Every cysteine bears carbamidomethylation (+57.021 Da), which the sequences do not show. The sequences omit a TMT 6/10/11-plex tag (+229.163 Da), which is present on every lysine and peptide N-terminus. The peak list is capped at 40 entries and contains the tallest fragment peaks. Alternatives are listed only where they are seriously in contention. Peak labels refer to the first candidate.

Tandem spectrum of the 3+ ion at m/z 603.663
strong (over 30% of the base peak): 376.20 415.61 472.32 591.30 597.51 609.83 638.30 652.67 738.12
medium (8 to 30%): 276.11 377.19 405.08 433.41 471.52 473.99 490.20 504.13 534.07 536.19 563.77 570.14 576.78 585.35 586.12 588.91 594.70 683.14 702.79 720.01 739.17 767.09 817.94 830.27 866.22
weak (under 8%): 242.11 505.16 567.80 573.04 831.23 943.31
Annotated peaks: [(276.11, "y2"), (405.08, "y3"), (534.07, "y4"), (738.12, "y6"), (866.22, "y7"), (433.41, "y7^2+"), (490.20, "y8^2+"), (563.77, "y9^2+"), (570.14, "b4"), (683.14, "b5"), (830.27, "b6"), (415.61, "b6^2+"), (943.31, "b7"), (472.32, "b7^2+"), (536.19, "b8^2+"), (609.83, "b9^2+"), (638.30, "b10^2+"), (702.79, "b11^2+"), (817.94, "b13^2+"), (573.04, "y5-H2O"), (597.51, "prec-H2O^3+"), (739.17, "y6 isotope"), (831.23, "b6 isotope")]
Best hit: SPGVLFLQFGEETR, 0.99
Formula: C80[13C]4H130N19[15N]O24
Theoretical neutral mass: 1807.9671 Da
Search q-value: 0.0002
Protein match: SRC kinase signaling inhibitor 1 (Srcin1, Q9QWI6)
Protein positions: 247-260
Taxon: Mus musculus
Neutral mass: 1807.967 Da

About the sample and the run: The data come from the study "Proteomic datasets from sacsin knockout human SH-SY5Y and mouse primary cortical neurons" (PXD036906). Sample source (organism): Mus musculus. Proteolysis: trypsin. Tandem mass spectra were obtained by CID. Fragment tolerance: 0.5 m/z.